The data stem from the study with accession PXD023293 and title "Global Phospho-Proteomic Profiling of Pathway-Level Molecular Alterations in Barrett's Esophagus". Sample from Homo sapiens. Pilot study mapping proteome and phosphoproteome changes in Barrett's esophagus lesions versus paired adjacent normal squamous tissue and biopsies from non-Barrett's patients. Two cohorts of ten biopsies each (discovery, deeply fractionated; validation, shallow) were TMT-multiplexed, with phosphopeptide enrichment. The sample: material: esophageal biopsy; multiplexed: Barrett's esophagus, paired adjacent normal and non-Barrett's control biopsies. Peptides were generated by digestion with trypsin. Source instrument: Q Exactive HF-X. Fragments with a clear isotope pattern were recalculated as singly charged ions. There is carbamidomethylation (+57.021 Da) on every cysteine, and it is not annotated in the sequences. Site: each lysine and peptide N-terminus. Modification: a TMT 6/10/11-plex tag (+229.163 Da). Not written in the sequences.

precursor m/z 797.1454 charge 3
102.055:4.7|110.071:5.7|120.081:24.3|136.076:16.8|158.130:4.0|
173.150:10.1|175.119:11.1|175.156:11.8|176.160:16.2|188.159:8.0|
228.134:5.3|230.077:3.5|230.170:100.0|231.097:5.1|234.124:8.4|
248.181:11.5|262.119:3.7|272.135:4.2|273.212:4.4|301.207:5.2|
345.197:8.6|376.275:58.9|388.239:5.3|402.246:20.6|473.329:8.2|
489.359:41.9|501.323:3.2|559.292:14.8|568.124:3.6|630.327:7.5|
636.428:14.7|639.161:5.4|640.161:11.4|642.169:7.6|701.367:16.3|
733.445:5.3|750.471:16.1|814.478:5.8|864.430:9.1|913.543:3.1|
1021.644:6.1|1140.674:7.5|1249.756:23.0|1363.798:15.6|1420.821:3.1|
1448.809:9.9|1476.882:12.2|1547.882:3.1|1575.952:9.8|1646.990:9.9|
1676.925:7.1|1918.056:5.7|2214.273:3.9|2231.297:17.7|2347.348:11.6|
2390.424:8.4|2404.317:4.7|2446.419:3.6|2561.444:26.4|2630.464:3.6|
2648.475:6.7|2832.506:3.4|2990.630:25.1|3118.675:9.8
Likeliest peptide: ASIYKLDNLVAILDINR - 99%
PTMs: only the fixed ones
Chemical formula: C103[13C]8H187N25[15N]2O30
Theoretical neutral mass: 2388.4146 Da
Error: -0.1 ppm
Matched intensity: 35%
Bond coverage: 11 of 16
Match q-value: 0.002
From protein: Transketolase (TKT, P29401)
Residues: 170-186
Protein's organism: Homo sapiens
Neutral mass: 2388.414 Da
Assignments: 136.076 -> imm. Y; 175.119 -> y1; 230.170 -> tag ion; 272.135 -> y2-NH3; 273.212 -> a1; 301.207 -> b1; 388.239 -> b2; 402.246 -> y3; 473.329 -> a3; 501.323 -> b3; 814.478 -> y7; 913.543 -> y8; 1021.644 -> b5; 1140.674 -> y10; 1249.756 -> b7; 1363.798 -> b8; 1476.882 -> b9; 1575.952 -> b10; 1646.990 -> b11